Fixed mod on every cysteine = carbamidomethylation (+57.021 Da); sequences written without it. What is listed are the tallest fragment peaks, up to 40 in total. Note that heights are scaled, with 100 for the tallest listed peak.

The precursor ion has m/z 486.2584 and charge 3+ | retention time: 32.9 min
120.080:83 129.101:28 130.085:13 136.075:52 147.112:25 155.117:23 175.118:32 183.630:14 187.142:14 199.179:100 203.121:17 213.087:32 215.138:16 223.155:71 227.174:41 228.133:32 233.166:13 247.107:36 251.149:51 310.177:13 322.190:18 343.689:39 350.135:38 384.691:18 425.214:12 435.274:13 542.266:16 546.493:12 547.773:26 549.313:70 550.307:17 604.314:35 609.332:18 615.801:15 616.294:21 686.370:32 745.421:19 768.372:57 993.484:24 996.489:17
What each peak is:
120.080 Imm-F
129.101 y_1-18
130.085 y_1-17
136.075 Imm-Y
147.112 y_1
199.179 a_2
227.174 b_2
310.177 y_2
350.135 internal-FSD
384.691 y_6(2+)
542.266 y_9(2+)
615.801 y_10(2+)
768.372 y_6
996.489 y_8
Candidate: ILFSDLPHSHYK (confidence 99%)
Molecular formula: C69H101N17O18 | Intensity explained: 42% | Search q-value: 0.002 | Protein match: Endoplasmic reticulum oxidoreductin-1 (ero-1, Q7YTU4) | Species: Caenorhabditis elegans | Stretches of unproven order: D5-L6, P7-H10

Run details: Sample origin: Caenorhabditis elegans. Sample details: material: embryos; treatment: heat stress (26 °C); extract: GFP-Trap immunoprecipitation. The proteins had been digested by trypsin. Acquisition: HCD on Orbitrap Exploris 480.